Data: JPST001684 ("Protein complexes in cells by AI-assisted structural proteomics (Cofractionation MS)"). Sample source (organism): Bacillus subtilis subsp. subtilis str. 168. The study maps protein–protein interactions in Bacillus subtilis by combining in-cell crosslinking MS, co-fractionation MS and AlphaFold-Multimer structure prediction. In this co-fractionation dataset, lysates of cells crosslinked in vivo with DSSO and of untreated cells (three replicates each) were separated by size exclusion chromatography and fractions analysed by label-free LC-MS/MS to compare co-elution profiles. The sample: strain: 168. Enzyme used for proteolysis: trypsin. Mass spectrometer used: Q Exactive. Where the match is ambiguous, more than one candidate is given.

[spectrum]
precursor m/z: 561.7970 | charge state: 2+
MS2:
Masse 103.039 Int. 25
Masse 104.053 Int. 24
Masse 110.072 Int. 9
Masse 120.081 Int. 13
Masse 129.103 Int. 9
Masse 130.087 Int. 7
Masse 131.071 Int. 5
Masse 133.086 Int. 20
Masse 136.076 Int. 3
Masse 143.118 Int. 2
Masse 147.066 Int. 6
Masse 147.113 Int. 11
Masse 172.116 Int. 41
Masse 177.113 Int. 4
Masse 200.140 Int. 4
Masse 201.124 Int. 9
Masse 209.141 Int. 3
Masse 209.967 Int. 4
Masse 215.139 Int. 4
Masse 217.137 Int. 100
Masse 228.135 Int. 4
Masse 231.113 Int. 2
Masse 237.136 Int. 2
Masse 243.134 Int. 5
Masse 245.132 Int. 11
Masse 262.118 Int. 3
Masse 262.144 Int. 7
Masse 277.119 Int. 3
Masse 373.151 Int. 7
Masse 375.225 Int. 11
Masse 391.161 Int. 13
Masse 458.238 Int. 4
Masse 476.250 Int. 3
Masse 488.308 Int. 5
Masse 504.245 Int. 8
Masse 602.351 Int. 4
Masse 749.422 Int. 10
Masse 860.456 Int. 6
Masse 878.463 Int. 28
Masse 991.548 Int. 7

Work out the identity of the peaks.
147.113 y1, 262.144 y2, 375.225 y3, 488.308 y4, 602.351 y5, 749.422 y6, 878.463 y7, 991.548 y8, 245.132 b2, 129.103 y1-H2O, 130.087 y1-NH3, 860.456 y7-H2O, 217.137 a2, 200.140 int(NI-CO), 215.139 int(IE-CO), 228.135 int(NI), 243.134 int(IE), 262.118 int(FN), 277.119 int(EF), 373.151 int(EFN-H2O), 391.161 int(EFN), 504.245 int(IEFN), 104.053 immonium M, 120.081 immonium F

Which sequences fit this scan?
MIEFNILDK (secure)

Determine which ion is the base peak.
For m/z 217.137, the assignment is a2: the first 2 residues (MI), charge 1+, minus CO.

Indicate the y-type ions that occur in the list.
y1, y2, y3, y4, y5, y6, y7 and y8.